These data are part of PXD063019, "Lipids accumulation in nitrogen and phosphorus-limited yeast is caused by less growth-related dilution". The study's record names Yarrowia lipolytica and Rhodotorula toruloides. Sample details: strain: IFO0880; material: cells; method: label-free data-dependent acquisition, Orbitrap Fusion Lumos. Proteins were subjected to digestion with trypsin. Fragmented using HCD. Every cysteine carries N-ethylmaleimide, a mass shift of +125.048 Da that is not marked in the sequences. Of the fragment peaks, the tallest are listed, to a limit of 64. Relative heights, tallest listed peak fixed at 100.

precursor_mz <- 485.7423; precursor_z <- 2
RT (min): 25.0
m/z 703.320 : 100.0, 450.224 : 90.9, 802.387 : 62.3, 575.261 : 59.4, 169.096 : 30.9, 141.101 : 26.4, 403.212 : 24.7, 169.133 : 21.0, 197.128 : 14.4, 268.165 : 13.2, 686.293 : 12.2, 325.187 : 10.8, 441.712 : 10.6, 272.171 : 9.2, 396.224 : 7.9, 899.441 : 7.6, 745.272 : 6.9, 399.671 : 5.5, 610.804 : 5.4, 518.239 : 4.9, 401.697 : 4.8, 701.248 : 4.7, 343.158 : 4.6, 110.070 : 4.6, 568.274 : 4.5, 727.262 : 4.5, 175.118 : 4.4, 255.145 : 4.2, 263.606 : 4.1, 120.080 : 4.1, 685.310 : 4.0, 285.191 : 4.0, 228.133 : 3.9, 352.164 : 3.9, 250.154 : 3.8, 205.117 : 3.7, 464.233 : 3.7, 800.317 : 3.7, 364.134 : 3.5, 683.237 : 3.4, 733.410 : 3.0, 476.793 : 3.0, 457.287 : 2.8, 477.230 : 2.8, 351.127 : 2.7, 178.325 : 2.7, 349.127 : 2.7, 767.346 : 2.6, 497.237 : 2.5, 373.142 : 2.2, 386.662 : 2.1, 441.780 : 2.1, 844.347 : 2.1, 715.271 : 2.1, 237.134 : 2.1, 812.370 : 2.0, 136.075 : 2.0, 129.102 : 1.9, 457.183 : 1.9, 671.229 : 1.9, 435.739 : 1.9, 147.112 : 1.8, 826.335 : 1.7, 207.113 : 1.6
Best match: APVQGDMPR (confidence 99%)
Mass error: -0.2 ppm
Explained intensity: 83%
Bond coverage: 8 of 8
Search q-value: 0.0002
Stretches of unproven order: none
Annotated peaks: y6 at 703.320, y8++ at 450.224, y7 at 802.387, y5 at 575.261, b2 at 169.096, a2 at 141.101, y3 at 403.212, int PV-CO at 169.133, int PV at 197.128, b3 at 268.165, y6-NH3 at 686.293, int PVQ at 325.187, y8-NH3++ at 441.712, y2 at 272.171, b4 at 396.224, y8 at 899.441, y4 at 518.239, y7++ at 401.697, y6-H2O++ at 343.158, b6 at 568.274, y1 at 175.118, y2-NH3 at 255.145, y6-H2O at 685.310, int VQ at 228.133, y6++ at 352.164, b3-H2O at 250.154, p-NH3++ at 477.230, int PVQGD at 497.237